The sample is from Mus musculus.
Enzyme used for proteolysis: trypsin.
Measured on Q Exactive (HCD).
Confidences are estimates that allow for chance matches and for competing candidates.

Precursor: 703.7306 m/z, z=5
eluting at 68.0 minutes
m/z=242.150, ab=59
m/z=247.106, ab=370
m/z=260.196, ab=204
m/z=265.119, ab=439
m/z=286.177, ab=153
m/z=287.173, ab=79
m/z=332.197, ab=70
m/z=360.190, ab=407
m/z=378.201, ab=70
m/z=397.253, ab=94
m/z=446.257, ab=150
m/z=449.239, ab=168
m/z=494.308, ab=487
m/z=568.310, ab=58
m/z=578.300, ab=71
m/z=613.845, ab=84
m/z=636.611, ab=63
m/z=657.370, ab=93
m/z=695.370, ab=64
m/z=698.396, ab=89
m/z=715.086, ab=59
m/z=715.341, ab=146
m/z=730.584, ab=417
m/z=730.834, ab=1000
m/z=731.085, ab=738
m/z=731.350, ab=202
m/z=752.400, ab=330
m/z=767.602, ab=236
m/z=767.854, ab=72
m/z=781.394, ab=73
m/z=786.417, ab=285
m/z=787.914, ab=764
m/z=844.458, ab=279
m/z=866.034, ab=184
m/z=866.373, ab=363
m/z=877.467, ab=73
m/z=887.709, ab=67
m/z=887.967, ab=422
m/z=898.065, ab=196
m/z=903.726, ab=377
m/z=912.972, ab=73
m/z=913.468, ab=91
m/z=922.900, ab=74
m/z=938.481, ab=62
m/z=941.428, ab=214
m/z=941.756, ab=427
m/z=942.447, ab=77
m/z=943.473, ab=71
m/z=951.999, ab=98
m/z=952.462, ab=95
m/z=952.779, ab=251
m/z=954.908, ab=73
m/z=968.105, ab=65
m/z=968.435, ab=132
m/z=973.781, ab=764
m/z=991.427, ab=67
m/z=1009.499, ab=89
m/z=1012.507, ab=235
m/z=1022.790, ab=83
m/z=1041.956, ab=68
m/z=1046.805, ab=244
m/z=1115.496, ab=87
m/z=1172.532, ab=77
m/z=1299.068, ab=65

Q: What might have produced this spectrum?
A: {"YTIAFPLIC[+57.0215]AHFVHC[+57.0215]VHEM[+15.9949]C[+57.0215]PEEYPHLK": "almost certain, 99%"}

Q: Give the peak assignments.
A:
m/z 260.196: y2
m/z 397.253: y3
m/z 494.308: y4
m/z 657.370: y5
m/z 786.417: y6
m/z 1012.507: y8
m/z 1172.532: y9
m/z 922.900: y14++
m/z 991.427: y15++
m/z 866.034: y20+++
m/z 903.726: y21+++
m/z 941.428: y22+++
m/z 973.781: y23+++
m/z 1022.790: y24+++
m/z 265.119: b2
m/z 378.201: b3
m/z 449.239: b4
m/z 247.106: b2-H2O
m/z 360.190: b3-H2O
m/z 578.300: b5-H2O
m/z 286.177: int(TIA)
m/z 332.197: int(IAF)
m/z 866.373: y20+++ 13C
m/z 941.756: y22+++ 13C

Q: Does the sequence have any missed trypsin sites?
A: None present.

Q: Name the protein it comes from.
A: Nck-associated protein 1-like (Nckap1l, Q8K1X4), residues 564 to 591.

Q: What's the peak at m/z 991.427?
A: The annotation at m/z 991.427 is y15++, which stands for the last 15 residues (HCVHEMCPEEYPHLK), charge 2+.